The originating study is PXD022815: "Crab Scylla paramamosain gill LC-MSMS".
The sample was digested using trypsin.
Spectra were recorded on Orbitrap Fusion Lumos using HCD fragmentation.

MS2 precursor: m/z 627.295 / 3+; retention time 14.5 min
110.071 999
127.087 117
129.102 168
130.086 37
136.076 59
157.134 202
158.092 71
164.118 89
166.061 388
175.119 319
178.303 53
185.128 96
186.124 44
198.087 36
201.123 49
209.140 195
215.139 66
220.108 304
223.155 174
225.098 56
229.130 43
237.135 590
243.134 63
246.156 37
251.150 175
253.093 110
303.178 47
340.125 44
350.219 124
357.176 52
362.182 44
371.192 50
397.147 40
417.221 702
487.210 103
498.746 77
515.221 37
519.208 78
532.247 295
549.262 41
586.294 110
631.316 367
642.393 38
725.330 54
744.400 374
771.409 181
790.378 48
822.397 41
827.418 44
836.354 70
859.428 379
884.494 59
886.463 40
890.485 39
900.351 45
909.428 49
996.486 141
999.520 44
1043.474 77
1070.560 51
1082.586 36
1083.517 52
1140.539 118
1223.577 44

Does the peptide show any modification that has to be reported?
Yes, oxidation on M6.

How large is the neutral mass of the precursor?
1878.863 Da, which is the difference m/z − 1.00728 multiplied by 3.

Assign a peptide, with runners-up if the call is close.
* VHLENM[+15.9949]GSHDIVDGNAR [0.99]

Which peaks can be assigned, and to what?
110.071 (imm(H)); 417.221 (y4); 237.135 (b2); 859.428 (y8); 744.400 (y7); 631.316 (y6); 175.119 (y1); 532.247 (y5); 209.140 (a2); 251.150 (internal-HL); 223.155 (internal-HL-CO); 996.486 (y9); 350.219 (b3); 1140.539 (y11); 253.093 (internal-HD); 498.746 (y9 2+); 158.092 (y1-NH3); 215.139 (internal-LE-CO); 243.134 (internal-LE); 225.098 (internal-SH); 1083.517 (y10); 357.176 (internal-LEN); 1223.577 (y12-CH4SO); 340.125 (internal-SHD); 229.130 (y2-NH3); 397.147 (internal-GSHD); 515.221 (y5-NH3); 246.156 (y2)

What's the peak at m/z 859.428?
Identity of m/z 859.428: y8 - the last 8 residues (DIVDGNAR), charge 1+.

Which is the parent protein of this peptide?
Spectrin beta chain (O3P69_005118, A0AAW0UD94), residues 123 to 139; number of other genes with the same peptide: 1.

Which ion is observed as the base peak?
The peak at m/z 110.071 belongs to imm(H), i.e. the immonium ion of histidine.

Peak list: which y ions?
y1, y2, y4, y5, y6, y7, y8, y9, y10 and y11.